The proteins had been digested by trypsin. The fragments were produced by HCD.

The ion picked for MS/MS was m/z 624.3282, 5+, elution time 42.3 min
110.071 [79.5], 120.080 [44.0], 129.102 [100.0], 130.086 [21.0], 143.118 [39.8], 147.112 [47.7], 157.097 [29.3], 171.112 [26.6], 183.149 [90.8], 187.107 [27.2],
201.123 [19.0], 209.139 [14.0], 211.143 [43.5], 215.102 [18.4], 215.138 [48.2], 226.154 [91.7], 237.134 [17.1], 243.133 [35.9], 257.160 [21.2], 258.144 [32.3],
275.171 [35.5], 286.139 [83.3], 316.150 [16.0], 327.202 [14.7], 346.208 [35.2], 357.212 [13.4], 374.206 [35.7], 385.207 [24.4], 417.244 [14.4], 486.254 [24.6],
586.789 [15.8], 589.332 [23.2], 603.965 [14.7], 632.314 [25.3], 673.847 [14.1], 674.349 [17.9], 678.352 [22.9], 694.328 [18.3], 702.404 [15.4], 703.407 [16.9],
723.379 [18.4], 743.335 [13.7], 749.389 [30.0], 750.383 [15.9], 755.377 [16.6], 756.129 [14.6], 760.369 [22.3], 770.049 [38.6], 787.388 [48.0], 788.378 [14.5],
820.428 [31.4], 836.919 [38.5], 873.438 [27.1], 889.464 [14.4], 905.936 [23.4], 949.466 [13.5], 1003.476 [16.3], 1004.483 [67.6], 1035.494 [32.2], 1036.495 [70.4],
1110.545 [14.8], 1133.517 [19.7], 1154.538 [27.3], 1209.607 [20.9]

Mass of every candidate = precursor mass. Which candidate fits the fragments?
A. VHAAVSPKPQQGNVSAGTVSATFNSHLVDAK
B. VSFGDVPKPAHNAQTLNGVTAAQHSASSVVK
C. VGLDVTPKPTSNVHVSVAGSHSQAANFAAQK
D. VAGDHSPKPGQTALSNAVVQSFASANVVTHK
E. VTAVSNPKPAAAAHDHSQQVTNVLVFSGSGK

VGLDVTPKPTSNVHVSVAGSHSQAANFAAQK, listed as C. How many b and y ions match? 3 for A, 2 for B, 16 for C, 3 for D and 2 for E.

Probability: 99%
Fragment annotation: 147.112 (y1) | 275.171 (y2) | 346.208 (y3) | 417.244 (y4) | 678.352 (y6) | 749.389 (y7) | 820.428 (y8) | 586.789 (y11^2) | 694.328 (y14^2) | 787.388 (y16^2) | 836.919 (y17^2) | 603.965 (y18^3) | 770.049 (y23^3) | 157.097 (b2) | 385.207 (b4) | 723.379 (b14^2) | 130.086 (y1-NH3) | 257.160 (y2-H2O) | 258.144 (y2-NH3) | 1003.476 (y20-NH3^2) | 1209.607 (y24-H2O^2) | 129.102 (a2) | 357.212 (a4) | 286.139 (internal GLD) | 316.150 (internal DVT) | 327.202 (internal TPK) | 110.071 (imm. H) | 120.080 (imm. F)